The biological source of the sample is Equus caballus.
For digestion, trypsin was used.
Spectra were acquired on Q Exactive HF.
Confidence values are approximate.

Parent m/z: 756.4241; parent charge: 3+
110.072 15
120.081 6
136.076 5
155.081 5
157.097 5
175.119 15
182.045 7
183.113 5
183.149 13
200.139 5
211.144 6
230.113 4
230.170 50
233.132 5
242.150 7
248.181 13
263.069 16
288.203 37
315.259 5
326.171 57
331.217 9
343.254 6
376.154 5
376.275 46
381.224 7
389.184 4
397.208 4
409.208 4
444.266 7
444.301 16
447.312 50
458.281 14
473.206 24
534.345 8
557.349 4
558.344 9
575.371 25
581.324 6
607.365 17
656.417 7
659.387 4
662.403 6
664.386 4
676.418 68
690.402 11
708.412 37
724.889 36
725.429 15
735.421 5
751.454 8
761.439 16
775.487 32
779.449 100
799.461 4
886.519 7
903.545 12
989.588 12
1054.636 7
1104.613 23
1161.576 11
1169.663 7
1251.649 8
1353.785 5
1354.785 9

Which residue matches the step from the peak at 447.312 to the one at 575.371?
The gap amounts to 128.059; the matching residue is glutamine (Q) at residue mass 128.059.

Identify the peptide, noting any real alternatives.
[TMT6plex]-TIYTAPLDM[Oxidation]LQVTQAK[TMT6plex]
Estimated confidence: high, 99%
Close rivals: none

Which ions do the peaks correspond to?
136.08 is immonium Y; 183.15 is int PL-CO; 211.14 is int PL; 230.11 is int TQ; 230.17 is whole tag; 242.15 is int LQ; 263.07 is int DM[Oxidation]; 326.17 is int PLD; 331.22 is b1; 376.15 is int LDM[Oxidation]; 376.28 is y1; 389.18 is int M[Oxidation]LQ; 397.21 is int APLD; 444.30 is b2; 447.31 is y2; 473.21 is int PLDM[Oxidation]; 558.34 is y3-NH3; 575.37 is y3; 607.37 is b3; 659.39 is y4-NH3; 676.42 is y4; 690.40 is b4-H2O; 708.41 is b4; 751.45 is a5; 761.44 is b5-H2O; 775.49 is y5; 779.45 is b5; 886.52 is y6-NH3; 903.55 is y6; 989.59 is b7; 1104.61 is b8; 1251.65 is b9

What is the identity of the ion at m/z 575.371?
The m/z 575.371 peak is y3, meaning the last 3 residues (QAK), charge 1+.

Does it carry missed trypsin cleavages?
Zero missed sites.

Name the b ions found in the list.
b1, b2, b3, b4, b5, b7, b8 and b9.